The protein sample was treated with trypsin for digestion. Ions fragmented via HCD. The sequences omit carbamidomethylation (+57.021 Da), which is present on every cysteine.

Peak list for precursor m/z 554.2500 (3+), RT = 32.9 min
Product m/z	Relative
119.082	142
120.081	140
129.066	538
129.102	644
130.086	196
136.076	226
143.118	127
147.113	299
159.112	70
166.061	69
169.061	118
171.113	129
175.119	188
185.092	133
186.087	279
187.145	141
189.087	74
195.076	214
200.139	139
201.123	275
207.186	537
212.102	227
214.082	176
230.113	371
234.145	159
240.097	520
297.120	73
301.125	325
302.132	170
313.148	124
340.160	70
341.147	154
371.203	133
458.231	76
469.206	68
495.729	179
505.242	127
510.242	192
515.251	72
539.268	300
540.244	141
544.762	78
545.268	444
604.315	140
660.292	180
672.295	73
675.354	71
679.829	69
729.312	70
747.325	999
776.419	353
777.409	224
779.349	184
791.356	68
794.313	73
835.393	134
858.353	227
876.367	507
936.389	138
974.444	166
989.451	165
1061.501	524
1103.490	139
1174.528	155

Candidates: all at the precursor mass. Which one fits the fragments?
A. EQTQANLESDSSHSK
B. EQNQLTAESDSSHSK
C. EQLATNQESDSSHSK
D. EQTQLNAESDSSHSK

It's A: EQTQANLESDSSHSK.

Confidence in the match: firm
Annotation: {"129.102": "y1-H2O+", "130.086": "y1-NH3+", "147.113": "y1+", "230.113": "a2+", "234.145": "y2+", "240.097": "b2-H2O+", "341.147": "b3-H2O+", "371.203": "y3+", "458.231": "y4+", "469.206": "b4-H2O+", "540.244": "b5-H2O+", "545.268": "y5+", "660.292": "y6+", "672.295": "b6+", "729.312": "y7-H2O+", "747.325": "y7+", "858.353": "y8-H2O+", "876.367": "y8+", "989.451": "y9+", "1103.490": "y10+", "1174.528": "y11+"}